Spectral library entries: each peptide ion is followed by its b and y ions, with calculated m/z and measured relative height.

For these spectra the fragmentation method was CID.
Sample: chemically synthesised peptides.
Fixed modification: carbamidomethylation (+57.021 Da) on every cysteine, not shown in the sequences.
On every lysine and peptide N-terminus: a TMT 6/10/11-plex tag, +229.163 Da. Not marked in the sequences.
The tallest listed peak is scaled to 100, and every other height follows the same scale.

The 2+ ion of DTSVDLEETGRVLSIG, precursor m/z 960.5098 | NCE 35
345.197 21 b(1)
446.245 6 b(2)
530.785 6 y(10)^2
533.277 12 b(3)
587.327 3 y(11)^2
632.345 12 b(4)
644.409 6 y(6)
701.430 9 y(7)
716.859 9 b(11)^2
747.372 100 b(5)
766.394 15 b(12)^2
802.478 24 y(8)
822.936 6 b(13)^2
860.456 12 b(6)
866.452 41 b(14)^2
931.521 32 y(9)
989.499 18 b(7)
1060.563 9 y(10)
1118.542 12 b(8)
1173.647 50 y(11)
1288.674 6 y(12)
1474.775 3 y(14)
1575.822 6 y(15)

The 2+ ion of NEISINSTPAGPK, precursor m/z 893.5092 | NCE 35
344.213 9 b(1)
376.276 9 y(1)
473.256 62 b(2)
530.350 34 y(3)
586.340 30 b(3)
601.387 7 y(4)
673.372 28 b(4)
698.440 100 y(5)
786.456 20 b(5)
799.488 14 y(6)
886.520 3 y(7)
900.499 14 b(6)
987.531 16 b(7)
1000.562 33 y(8)
1088.578 33 b(8)
1113.646 10 y(9)
1200.679 30 y(10)
1256.668 13 b(10)
1313.763 22 y(11)
1442.805 3 y(12)

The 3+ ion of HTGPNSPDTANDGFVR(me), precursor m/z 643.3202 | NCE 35
189.135 3 y(1)
288.203 2 y(2)
311.679 1 b(4)^2
367.229 7 b(1)
368.701 13 b(5)^2
412.217 22 b(6)^2
435.271 2 y(3)
447.227 2 y(8)^2
460.743 4 b(7)^2
468.277 4 b(2)
492.293 16 y(4)
518.256 22 b(8)^2
525.298 10 b(3)
553.267 40 y(10)^2
568.780 7 b(9)^2
596.783 12 y(11)^2
604.299 14 b(10)^2
607.320 16 y(5)
622.351 100 b(4)
661.320 5 b(11)^2
702.331 5 y(13)^2
718.834 14 b(12)^2
721.363 30 y(6)
730.842 2 y(14)^2
736.394 11 b(5)
747.345 3 b(13)^2
781.366 4 y(15)^2
792.400 20 y(7)
820.879 7 b(14)^2
823.426 22 b(6)
870.413 10 b(15)^2
893.448 14 y(8)
1008.474 5 y(9)
1035.506 2 b(8)
1105.527 20 y(10)
1192.559 2 y(11)

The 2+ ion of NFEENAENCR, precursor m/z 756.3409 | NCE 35
335.150 11 y(2)
344.213 42 b(1)
446.683 2 y(7)^2
449.193 64 y(3)
491.282 34 b(2)
578.235 12 y(4)
620.324 99 b(3)
649.272 24 y(5)
749.367 24 b(4)
763.315 51 y(6)
863.410 58 b(5)
892.358 70 y(7)
934.447 55 b(6)
1021.400 43 y(8)
1063.489 100 b(7)
1168.469 53 y(9)
1177.532 30 b(8)
1337.563 21 b(9)

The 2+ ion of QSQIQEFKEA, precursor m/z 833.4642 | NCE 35
358.229 14 b(1)
426.737 3 y(5)^2
445.261 8 b(2)
547.308 1 y(7)^2
573.319 26 b(3)
576.355 12 y(3)
611.337 1 y(8)^2
654.854 3 y(9)^2
686.403 100 b(4)
723.424 29 y(4)
724.419 64 b(8)^2
788.940 64 b(9)^2
814.462 17 b(5)
852.466 14 y(5)
943.505 28 b(6)
980.525 24 y(6)
1090.573 12 b(7)
1093.609 18 y(7)
1221.668 7 y(8)
1308.700 33 y(9)

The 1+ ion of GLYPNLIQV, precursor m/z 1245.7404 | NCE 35
400.276 10 b(2)
563.339 49 b(3)
660.392 1 b(4)
683.409 11 y(6)
774.435 23 b(5)
846.472 7 y(7)
887.519 68 b(6)
1000.603 100 b(7)
1128.661 60 b(8)

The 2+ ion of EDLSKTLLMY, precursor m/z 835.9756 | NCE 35
359.213 3 b(1)
474.240 16 b(2)
516.310 4 b(5)^2
566.834 13 b(6)^2
587.324 4 b(3)
623.376 32 b(7)^2
674.356 2 b(4)
679.918 100 b(8)^2
745.439 43 b(9)^2
997.595 2 y(6)
1031.614 1 b(5)
1084.627 4 y(7)
1132.661 1 b(6)
1197.711 11 y(8)
1245.745 1 b(7)
1312.738 3 y(9)
1358.830 1 b(8)

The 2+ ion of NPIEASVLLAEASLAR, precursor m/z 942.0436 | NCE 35
344.213 36 b(1)
359.240 1 y(3)
441.266 7 b(2)
446.272 3 y(4)
517.309 19 y(5)
554.350 11 b(3)
646.352 8 y(6)
683.393 35 b(4)
717.389 15 y(7)
754.430 16 b(5)
830.473 16 y(8)
841.462 15 b(6)
943.557 1 y(9)
1042.625 12 y(10)
1053.614 22 b(8)
1129.658 26 y(11)
1166.698 15 b(9)
1200.695 40 y(12)
1237.735 8 b(10)
1329.737 24 y(13)
1366.778 13 b(11)
1437.815 4 b(12)
1442.821 7 y(14)
1524.847 2 b(13)
1539.874 100 y(15)
1637.931 1 b(14)
1708.968 5 b(15)

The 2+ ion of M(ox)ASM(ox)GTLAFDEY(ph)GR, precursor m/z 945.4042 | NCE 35
377.206 31 b(1)
448.243 11 b(2)
475.170 26 y(3)
535.275 18 b(3)
576.242 7 y(9)^2
604.213 80 y(4)
604.753 16 y(10)^2
678.271 7 y(11)^2
682.310 19 b(4)
719.240 35 y(5)
721.786 11 y(12)^2
739.332 13 b(5)
757.305 11 y(13)^2
840.379 21 b(6)
866.308 100 y(6)
937.345 33 y(7)
953.463 4 b(7)
1024.500 21 b(8)
1050.429 25 y(8)
1151.477 8 y(9)
1171.569 36 b(9)
1208.498 20 y(10)
1286.596 60 b(10)
1355.534 14 y(11)
1415.638 25 b(11)
1442.566 16 y(12)
1513.603 28 y(13)
1658.668 4 b(12)
1715.690 20 b(13)

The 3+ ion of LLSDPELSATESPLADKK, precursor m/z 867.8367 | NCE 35
343.254 7 b(1)
367.270 25 y(2)^2
376.276 6 y(1)
424.784 2 y(3)^2
456.338 7 b(2)
460.302 2 y(4)^2
516.845 1 y(5)^2
543.370 7 b(3)
565.371 16 y(6)^2
608.887 16 y(7)^2
658.397 74 b(4)
673.408 4 y(8)^2
723.932 6 y(9)^2
733.534 14 y(2)
755.450 2 b(5)
759.451 4 y(10)^2
802.967 5 y(11)^2
848.561 7 y(3)
859.509 4 y(12)^2
884.493 12 b(6)
919.598 6 y(4)
924.030 1 y(13)^2
972.556 100 y(14)^2
997.577 9 b(7)
1030.070 1 y(15)^2
1032.682 2 y(5)
1073.586 9 y(16)^2
1084.609 4 b(8)
1113.617 6 b(17)^2
1129.734 27 y(6)
1155.646 4 b(9)
1216.767 11 y(7)
1256.694 2 b(10)
1345.809 3 y(8)
1385.736 5 b(11)
1446.857 3 y(9)
1472.768 4 b(12)
1517.894 1 y(10)
1604.926 2 y(11)
1868.969 8 b(16)

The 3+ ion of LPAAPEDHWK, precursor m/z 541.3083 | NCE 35
343.254 27 b(1)
350.211 43 y(3)^2
376.276 66 y(1)
407.724 33 y(4)^2
511.344 14 b(3)
520.772 54 y(6)^2
530.785 47 b(8)^2
556.290 7 y(7)^2
562.355 100 y(2)
582.381 52 b(4)
591.809 2 y(8)^2
623.825 21 b(9)^2
640.335 59 y(9)^2
699.414 11 y(3)
808.477 27 b(6)
814.441 4 y(4)
923.504 44 b(7)
943.484 2 y(5)
1040.536 3 y(6)
1060.562 4 b(8)

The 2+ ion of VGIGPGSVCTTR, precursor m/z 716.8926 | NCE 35
329.239 35 b(1)
377.214 9 y(3)
386.260 50 b(2)
390.687 6 y(7)^2
439.213 3 y(8)^2
467.724 2 y(9)^2
499.344 77 b(3)
524.266 2 y(10)^2
537.245 8 y(4)
552.777 1 y(11)^2
556.366 44 b(4)
636.313 10 y(5)
653.418 10 b(5)
710.440 2 b(6)
723.345 2 y(6)
780.367 6 y(7)
797.472 12 b(7)
877.420 49 y(8)
896.540 20 b(8)
934.441 100 y(9)
1047.525 17 y(10)
1056.571 9 b(9)
1104.547 80 y(11)
1157.619 4 b(10)
1258.666 14 b(11)

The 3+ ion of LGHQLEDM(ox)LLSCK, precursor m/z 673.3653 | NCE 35
333.200 7 b(4)^2
343.254 3 b(1)
376.276 15 y(1)
389.742 5 b(5)^2
400.276 1 b(2)
454.264 8 b(6)^2
498.775 2 y(6)^2
511.777 26 b(7)^2
536.306 26 y(2)
537.335 17 b(3)
556.288 1 y(7)^2
585.295 79 b(8)^2
620.809 1 y(8)^2
623.338 76 y(3)
641.837 100 b(9)^2
665.393 5 b(4)
698.379 40 b(10)^2
736.422 30 y(4)
741.381 8 y(10)^2
778.477 4 b(5)
821.910 3 b(12)^2
849.507 7 y(5)
907.520 4 b(6)
996.542 4 y(6)
1022.547 3 b(7)
1111.569 2 y(7)
1169.582 1 b(8)
1240.611 1 y(8)

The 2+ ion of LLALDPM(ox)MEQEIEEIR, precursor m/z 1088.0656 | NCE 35
343.254 5 b(1)
456.338 11 b(2)
527.375 14 b(3)
640.460 11 b(4)
659.372 2 y(5)
755.486 100 b(5)
916.473 5 y(7)
1045.516 2 y(8)
1259.658 2 b(9)
1420.645 66 y(11)
1516.759 2 b(11)
1535.672 7 y(12)
1648.756 5 y(13)
1719.793 5 y(14)
1832.877 2 y(15)